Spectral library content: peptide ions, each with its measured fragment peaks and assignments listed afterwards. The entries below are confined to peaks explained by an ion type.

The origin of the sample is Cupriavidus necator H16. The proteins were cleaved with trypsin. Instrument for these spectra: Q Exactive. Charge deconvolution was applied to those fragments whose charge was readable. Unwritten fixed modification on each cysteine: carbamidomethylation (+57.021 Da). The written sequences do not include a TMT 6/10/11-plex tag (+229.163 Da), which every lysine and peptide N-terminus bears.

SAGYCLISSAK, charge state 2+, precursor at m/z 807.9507
1. 133.0437;15 [imm C(cam)]
2. 136.0764;37 [imm Y]
3. 230.1714;375 [tag ion]
4. 289.2085;35 [a1]
5. 317.2038;99 [b1]
6. 360.2460;36 [a2]
7. 376.2773;159 [y1]
8. 381.1246;12 [internal-GYC]
9. 388.2408;69 [b2]
10. 445.2630;72 [b3]
11. 447.3148;63 [y2]
12. 534.3463;78 [y3]
13. 580.3314;59 [a4]
14. 608.3256;75 [b4]
15. 621.3786;189 [y4]
16. 734.4624;81 [y5]
17. 740.3616;59 [a5]
18. 768.3565;130 [b5]
19. 847.5475;38 [y6]
20. 853.4465;42 [a6]
21. 881.4405;144 [b6]
22. 966.5312;17 [a7]
23. 994.5246;112 [b7]
24. 1007.5773;55 [y7]
25. 1081.5583;49 [b8]
26. 1150.5770;18 [b9-H2O]
27. 1168.5906;21 [b9]
28. 1170.6416;17 [y8]
29. 1221.6130;16 [b10-H2O]
30. 1227.6639;45 [y9]
31. 1239.6250;20 [b10]
32. 1298.6984;38 [y10]
33. 1614.8960;999 [precursor]
P(correct): 0.99

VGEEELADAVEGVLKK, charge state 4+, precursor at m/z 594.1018
1. 102.0560;105 [imm E]
2. 143.1187;45 [internal-AV-CO]
3. 159.0774;26 [internal-GE-CO]
4. 171.1137;31 [internal-AV]
5. 185.1297;29 [internal-LA]
6. 187.0724;85 [internal-GE]
7. 201.1244;29 [internal-VE-CO]
8. 229.1196;25 [internal-VE]
9. 230.1715;220 [tag ion]
10. 258.1096;42 [internal-ADA]
11. 286.1408;34 [internal-DAV]
12. 300.1570;78 [internal-LAD]
13. 301.2445;23 [a1]
14. 329.2408;67 [b1]
15. 376.2777;186 [y1]
16. 386.2617;45 [b2]
17. 515.3047;121 [b3]
18. 616.3538;37 [a4]
19. 644.3473;246 [b4]
20. 733.5373;136 [y2]
21. 745.3959;115 [a5]
22. 755.3800;27 [b5-H2O]
23. 773.3900;999 [b5]
24. 846.6219;224 [y3]
25. 858.4771;35 [a6]
26. 886.4747;316 [b6]
27. 945.6910;111 [y4]
28. 957.5120;97 [b7]
29. 1002.7116;839 [y5]
30. 1072.5378;184 [b8]
31. 1113.7450;115 [y6-H2O]
32. 1131.7544;974 [y6]
33. 1143.5754;109 [b9]
34. 1230.8231;431 [y7]
35. 1301.8589;201 [y8]
36. 1416.8872;257 [y9]
37. 1487.9236;129 [y10]
P(correct): 0.99

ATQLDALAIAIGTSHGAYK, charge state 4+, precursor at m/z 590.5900
1. 110.0722;291 [imm H]
2. 136.0765;444 [imm Y]
3. 157.1345;229 [internal-AL-CO]
4. 167.0938;42 [internal-HG-CO]
5. 185.1295;230 [internal-AL]
6. 195.0890;40 [internal-HG]
7. 225.0993;64 [internal-SH]
8. 229.1196;98 [internal-LD]
9. 230.1715;288 [tag ion]
10. 256.1671;114 [internal-ALA]
11. 300.1570;45 [internal-LDA]
12. 301.2089;51 [b1]
13. 376.2776;383 [y1]
14. 402.2567;92 [b2]
15. 530.3160;519 [b3]
16. 539.3407;199 [y2]
17. 610.3784;150 [y3]
18. 643.4007;224 [b4]
19. 667.3999;610 [y4]
20. 758.4270;841 [b5]
21. 801.4695;41 [y14^2]
22. 804.4598;444 [y5]
23. 829.4644;999 [b6]
24. 891.4914;184 [y6]
25. 942.5495;235 [b7]
26. 992.5405;104 [y7]
27. 1013.5848;161 [b8]
28. 1031.5520;67 [y8-H2O]
29. 1049.5618;442 [y8]
30. 1162.6455;269 [y9]
31. 1233.6843;341 [y10]
32. 1346.7686;165 [y11]
33. 1417.8048;119 [y12]
P(correct): 0.99

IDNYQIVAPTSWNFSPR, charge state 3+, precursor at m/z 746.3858
1. 101.0720;146 [imm Q]
2. 120.0817;999 [imm F]
3. 136.0766;757 [imm Y]
4. 175.1202;179 [y1]
5. 230.1715;534 [tag ion]
6. 268.1671;135 [internal-VAP]
7. 458.2811;123 [b2]
8. 572.3264;495 [b3]
9. 735.3903;349 [b4]
10. 863.4485;930 [b5]
11. 893.4285;182 [y7]
12. 976.5322;462 [b6]
13. 1091.5288;778 [y9]
14. 1162.5668;260 [y10]
15. 1261.6353;145 [y11]
P(correct): 0.90